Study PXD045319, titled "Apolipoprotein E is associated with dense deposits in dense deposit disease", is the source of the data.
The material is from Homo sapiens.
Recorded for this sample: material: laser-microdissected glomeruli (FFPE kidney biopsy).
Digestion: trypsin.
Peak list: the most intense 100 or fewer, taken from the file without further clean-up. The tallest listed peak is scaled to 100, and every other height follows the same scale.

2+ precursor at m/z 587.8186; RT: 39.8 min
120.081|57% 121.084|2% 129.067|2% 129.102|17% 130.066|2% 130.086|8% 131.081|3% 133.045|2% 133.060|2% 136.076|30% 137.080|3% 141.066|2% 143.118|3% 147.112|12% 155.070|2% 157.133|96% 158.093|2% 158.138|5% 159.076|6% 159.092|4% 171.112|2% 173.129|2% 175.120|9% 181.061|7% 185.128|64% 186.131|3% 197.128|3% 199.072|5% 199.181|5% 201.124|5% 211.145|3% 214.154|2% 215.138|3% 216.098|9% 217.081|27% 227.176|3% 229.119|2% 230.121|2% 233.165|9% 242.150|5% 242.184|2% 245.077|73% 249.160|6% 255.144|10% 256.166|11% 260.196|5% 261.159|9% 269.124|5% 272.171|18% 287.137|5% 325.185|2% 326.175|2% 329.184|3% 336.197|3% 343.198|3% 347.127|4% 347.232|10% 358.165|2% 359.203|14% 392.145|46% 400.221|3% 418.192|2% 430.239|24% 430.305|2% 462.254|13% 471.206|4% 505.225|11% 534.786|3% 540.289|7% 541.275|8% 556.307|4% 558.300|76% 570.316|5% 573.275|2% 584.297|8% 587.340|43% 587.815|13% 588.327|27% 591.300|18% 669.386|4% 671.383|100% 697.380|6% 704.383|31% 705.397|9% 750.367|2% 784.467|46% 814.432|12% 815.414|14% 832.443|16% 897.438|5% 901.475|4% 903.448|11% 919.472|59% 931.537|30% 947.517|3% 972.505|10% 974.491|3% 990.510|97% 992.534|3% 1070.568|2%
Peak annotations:
- 147.112: y1 +K
- 260.196: y2 +L
- 347.232: y3 +S
- 462.254: y4 +D
- 591.300: y5 +Q(deam)
- 704.383: y6 +L
- 832.443: y7 +Q
- 919.472: y8 +S
- 990.510: y9 +A
- 185.128: b2 +AL
- 256.166: b3 +A
- 343.198: b4 +S
- 129.102: y1-H2O
- 130.086: y1-NH3
- 814.432: y7-H2O
- 815.414: y7-NH3
- 972.505: y9-H2O
- 325.185: b4-H2O
- 897.438: b9-H2O
- 157.133: a2
- 269.124: int. ASQ-H2O
- 287.137: int. ASQ
- 329.184: int. SQL
- 400.221: int. LASQ
- 158.138: a2 isotope
- 186.131: b2 isotope
Suggested sequence: ALASQLQ(deam)DSLK [high]
Calculated mass: 1173.6241 Da; Error: -1.3 ppm; Share of listed intensity explained: 38%; Cleavages seen: 9 of 10; Protein: Vinculin (VCL, P18206); Taxon: Homo sapiens; Observed mass: 1173.623 Da